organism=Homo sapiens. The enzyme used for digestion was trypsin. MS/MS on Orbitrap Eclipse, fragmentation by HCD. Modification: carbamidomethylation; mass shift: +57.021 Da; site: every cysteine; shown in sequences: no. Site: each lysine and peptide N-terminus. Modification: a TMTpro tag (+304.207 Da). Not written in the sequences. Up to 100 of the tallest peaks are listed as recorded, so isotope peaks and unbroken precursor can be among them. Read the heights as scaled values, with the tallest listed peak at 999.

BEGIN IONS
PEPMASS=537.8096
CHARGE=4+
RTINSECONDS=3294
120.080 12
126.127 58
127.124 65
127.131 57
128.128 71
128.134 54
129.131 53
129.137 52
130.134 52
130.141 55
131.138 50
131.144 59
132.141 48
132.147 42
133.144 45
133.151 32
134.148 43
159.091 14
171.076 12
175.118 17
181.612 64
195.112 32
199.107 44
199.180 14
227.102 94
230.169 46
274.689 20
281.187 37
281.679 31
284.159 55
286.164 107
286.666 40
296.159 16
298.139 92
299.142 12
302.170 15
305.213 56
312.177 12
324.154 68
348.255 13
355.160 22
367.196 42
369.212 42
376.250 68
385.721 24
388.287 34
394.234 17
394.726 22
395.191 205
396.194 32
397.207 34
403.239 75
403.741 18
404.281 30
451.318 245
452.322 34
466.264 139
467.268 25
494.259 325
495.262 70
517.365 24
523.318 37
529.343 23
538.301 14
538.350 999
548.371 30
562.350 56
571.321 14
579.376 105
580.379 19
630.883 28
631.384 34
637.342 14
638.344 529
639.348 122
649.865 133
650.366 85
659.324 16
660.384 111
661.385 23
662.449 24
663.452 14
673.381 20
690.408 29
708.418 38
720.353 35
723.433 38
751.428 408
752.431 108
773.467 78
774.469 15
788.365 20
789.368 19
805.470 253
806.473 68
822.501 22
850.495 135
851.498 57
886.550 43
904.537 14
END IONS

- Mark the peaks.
  451.318 y1 +K, 579.376 y2 +Q, 708.418 y3 +E, 805.470 y4 +P, 403.239 y4(2+), 904.537 y5 +V, 649.865 y9(2+), 376.250 b1 +A, 523.318 b2 +F, 638.344 b3 +D, 751.428 b4 +L, 850.495 b5 +V, 562.350 y2-17, 281.679 y2-17(2+), 690.408 y3-18, 394.234 y4-18(2+), 394.726 y4-17(2+), 348.255 a1, 723.433 a4, 822.501 a5, 195.112 int(PP), 199.107 int(PE-28), 227.102 int(PE), 298.139 int(PEA), 324.154 int(PPE), 355.160 int(PEQ), 395.191 int(PPEA), 397.207 int(PEAV), 494.259 int(PPEAV), 120.080 immonium F, 305.213 intact tag, 126.127 tag reporter, 127.124 tag reporter, 127.131 tag reporter, 128.128 tag reporter, 128.134 tag reporter, 129.131 tag reporter, 129.137 tag reporter, 130.134 tag reporter, 130.141 tag reporter, 131.138 tag reporter, 131.144 tag reporter, 132.141 tag reporter, 132.147 tag reporter, 133.144 tag reporter, 133.151 tag reporter, 134.148 tag reporter, 299.142 int(PEA) 13C, 396.194 int(PPEA) 13C, 403.741 y4(2+) 13C, 452.322 y1 13C, 495.262 int(PPEAV) 13C, 580.379 y2 13C, 639.348 b3 13C, 650.366 y9(2+) 13C, 752.431 b4 13C, 806.473 y4 13C, 851.498 b5 13C

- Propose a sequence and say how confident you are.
  AFDLVPPEAVPEQK (99%)

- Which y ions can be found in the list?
  y1, y2, y3, y4, y5 and y9.